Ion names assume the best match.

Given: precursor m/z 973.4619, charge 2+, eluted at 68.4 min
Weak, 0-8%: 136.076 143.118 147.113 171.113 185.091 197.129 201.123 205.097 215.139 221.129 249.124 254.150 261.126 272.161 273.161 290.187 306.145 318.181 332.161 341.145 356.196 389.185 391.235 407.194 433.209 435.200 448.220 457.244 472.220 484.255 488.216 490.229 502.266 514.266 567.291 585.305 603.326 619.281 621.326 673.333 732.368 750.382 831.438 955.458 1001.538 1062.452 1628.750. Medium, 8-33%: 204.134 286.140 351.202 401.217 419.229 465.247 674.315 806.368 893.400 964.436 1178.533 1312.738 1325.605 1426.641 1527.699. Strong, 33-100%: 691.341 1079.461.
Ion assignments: 143.118 is int. GI-CO, 147.113 is y1, 171.113 is int. GI, 197.129 is int. IT-H2O, 204.134 is y2, 205.097 is b2, 215.139 is int. IT, 221.129 is int. TF-CO, 249.124 is int. TF, 254.150 is int. GIT-H2O, 272.161 is int. GIT, 286.140 is int. VDA, 290.187 is a3, 318.181 is b3, 341.145 is int. PEN, 351.202 is y3, 391.235 is a4, 401.217 is b4-H2O, 419.229 is b4, 433.209 is int. FVDA, 448.220 is y4-NH3, 465.247 is y4, 488.216 is int. PENF, 502.266 is b5-H2O, 621.326 is b6, 673.333 is y6-H2O, 674.315 is y6-NH3, 691.341 is y6, 750.382 is b7-H2O, 806.368 is y7, 893.400 is y8, 964.436 is y9, 1079.461 is y10, 1178.533 is y11, 1325.605 is y12, 1426.641 is y13, 1527.699 is y14, 1628.750 is y15
Likeliest peptide: FGITTTFVDASDPENFGK (high, 99%)
Modified residues: none
Elemental formula: C88H128N20O30
Bonds covered: 15 of 17
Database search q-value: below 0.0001
Protein match: O-acetylhomoserine sulfhydrylase (SAMN05192540_0407, A0A1H4JKG6)
Position in protein: 124-141
Observed mass: 1944.909 Da
Residues whose order the peaks leave open: F1-G2, P13-E14

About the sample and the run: The specimen is from Maribacter sp. MAR_2009_72. Experimental condition: strain: MAR_2009_72 (DSM 29384); material: cells; medium: HaHa_100V with 0.3 g/L casamino acids; treatment: galactose; dose: 2 g/L; time: harvest at OD600 0.25. Protease for the digest: trypsin. Precursors were fragmented using HCD; instrument: Q Exactive HF.